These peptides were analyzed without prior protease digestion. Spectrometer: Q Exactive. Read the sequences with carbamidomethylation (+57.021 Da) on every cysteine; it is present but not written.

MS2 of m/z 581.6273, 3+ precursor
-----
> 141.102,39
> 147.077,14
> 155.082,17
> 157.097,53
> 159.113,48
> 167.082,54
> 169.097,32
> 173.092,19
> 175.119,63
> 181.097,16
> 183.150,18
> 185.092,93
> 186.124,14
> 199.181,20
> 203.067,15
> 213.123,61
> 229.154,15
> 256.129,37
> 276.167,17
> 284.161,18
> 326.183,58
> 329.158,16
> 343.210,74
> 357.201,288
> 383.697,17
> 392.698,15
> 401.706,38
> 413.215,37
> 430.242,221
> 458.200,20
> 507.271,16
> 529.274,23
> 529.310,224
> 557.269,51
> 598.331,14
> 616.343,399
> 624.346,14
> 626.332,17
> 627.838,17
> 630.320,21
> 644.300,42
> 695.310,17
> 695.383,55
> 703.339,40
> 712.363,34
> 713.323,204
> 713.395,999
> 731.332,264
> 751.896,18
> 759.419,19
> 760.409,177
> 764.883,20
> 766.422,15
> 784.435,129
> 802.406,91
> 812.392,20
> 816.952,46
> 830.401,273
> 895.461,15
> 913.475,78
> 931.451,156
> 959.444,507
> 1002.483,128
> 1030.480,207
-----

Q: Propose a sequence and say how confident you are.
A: DGREVSSVEAPSVSPAR
Match probability: 99%
Competing matches: nothing close

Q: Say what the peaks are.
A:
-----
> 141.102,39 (AP-CO internal)
> 147.077,14 (none)
> 155.082,17 (none)
> 157.097,53 (PS-CO internal)
> 159.113,48 (none)
> 167.082,54 (PS-H2O internal)
> 169.097,32 (AP internal)
> 173.092,19 (none)
> 175.119,63 (y(1))
> 181.097,16 (none)
> 183.150,18 (none)
> 185.092,93 (PS internal)
> 186.124,14 (none)
> 199.181,20 (none)
> 203.067,15 (none)
> 213.123,61 (none)
> 229.154,15 (none)
> 256.129,37 (APS internal)
> 276.167,17 (none)
> 284.161,18 (PSV internal)
> 326.183,58 (y(3)-NH3)
> 329.158,16 (b(3))
> 343.210,74 (y(3))
> 357.201,288 (y(7)²⁺)
> 383.697,17 (none)
> 392.698,15 (none)
> 401.706,38 (none)
> 413.215,37 (y(4)-NH3)
> 430.242,221 (y(4))
> 458.200,20 (b(4))
> 507.271,16 (none)
> 529.274,23 (a(5))
> 529.310,224 (y(5))
> 557.269,51 (b(5))
> 598.331,14 (y(6)-H2O)
> 616.343,399 (y(6))
> 624.346,14 (none)
> 626.332,17 (none)
> 627.838,17 (none)
> 630.320,21 (none)
> 644.300,42 (b(6))
> 695.310,17 (none)
> 695.383,55 (y(7)-H2O)
> 703.339,40 (a(7))
> 712.363,34 (none)
> 713.323,204 (b(7)-H2O)
> 713.395,999 (y(7))
> 731.332,264 (b(7))
> 751.896,18 (none)
> 759.419,19 (none)
> 760.409,177 (none)
> 764.883,20 (none)
> 766.422,15 (y(8)-H2O)
> 784.435,129 (y(8))
> 802.406,91 (a(8))
> 812.392,20 (b(8)-H2O)
> 816.952,46 (none)
> 830.401,273 (b(8))
> 895.461,15 (y(9)-H2O)
> 913.475,78 (y(9))
> 931.451,156 (a(9))
> 959.444,507 (b(9))
> 1002.483,128 (a(10))
> 1030.480,207 (b(10))
-----